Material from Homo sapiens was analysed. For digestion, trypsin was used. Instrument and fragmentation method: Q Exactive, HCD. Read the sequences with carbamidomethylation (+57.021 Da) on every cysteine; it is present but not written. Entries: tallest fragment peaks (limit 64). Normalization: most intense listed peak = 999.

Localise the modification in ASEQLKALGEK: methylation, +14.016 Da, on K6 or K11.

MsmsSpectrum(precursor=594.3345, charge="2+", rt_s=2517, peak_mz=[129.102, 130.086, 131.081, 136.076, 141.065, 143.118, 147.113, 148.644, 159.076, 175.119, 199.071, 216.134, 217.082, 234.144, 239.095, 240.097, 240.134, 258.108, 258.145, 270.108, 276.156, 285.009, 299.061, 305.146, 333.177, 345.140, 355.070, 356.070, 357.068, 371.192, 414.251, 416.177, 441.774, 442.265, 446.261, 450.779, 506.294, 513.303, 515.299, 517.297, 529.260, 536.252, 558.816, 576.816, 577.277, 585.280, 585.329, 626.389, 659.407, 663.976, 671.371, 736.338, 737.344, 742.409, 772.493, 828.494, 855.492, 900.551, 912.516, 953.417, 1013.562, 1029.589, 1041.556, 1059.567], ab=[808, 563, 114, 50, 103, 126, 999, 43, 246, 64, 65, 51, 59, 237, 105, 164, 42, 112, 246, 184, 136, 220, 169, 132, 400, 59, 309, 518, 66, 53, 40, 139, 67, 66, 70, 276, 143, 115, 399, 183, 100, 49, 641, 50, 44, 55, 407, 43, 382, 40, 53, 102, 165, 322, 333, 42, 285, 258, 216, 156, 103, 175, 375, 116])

So it is K6: ASEQLK[Methyl]ALGEK. The signal assigned to y1 at 147.113, y3 at 333.177 and b10 at 1041.556 is compatible with K6 and not with K11.

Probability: 90%
Peaks accounted for: 129.102 y1-H2O; 130.086 y1-NH3; 131.081 a2; 141.065 b2-H2O; 147.113 y1; 159.076 b2; 199.071 internal SE-H2O; 217.082 internal SE; 240.097 internal EQ-H2O; 258.108 internal EQ; 258.145 y2-H2O; 270.108 b3-H2O; 276.156 y2; 333.177 y3; 345.140 internal SEQ; 371.192 internal EQL; 416.177 b4; 441.774 y8-H2O++; 442.265 y8-NH3++; 446.261 y4; 450.779 y8++; 506.294 y9-H2O++; 513.303 internal EQLK[Methyl]; 515.299 y9++; 517.297 y5; 529.260 b5; 558.816 y10++; 585.329 prec-H2O++; 659.407 y6; 671.371 b6; 742.409 b7; 772.493 y7; 855.492 b8; 900.551 y8; 912.516 b9; 1013.562 a10; 1029.589 y9; 1041.556 b10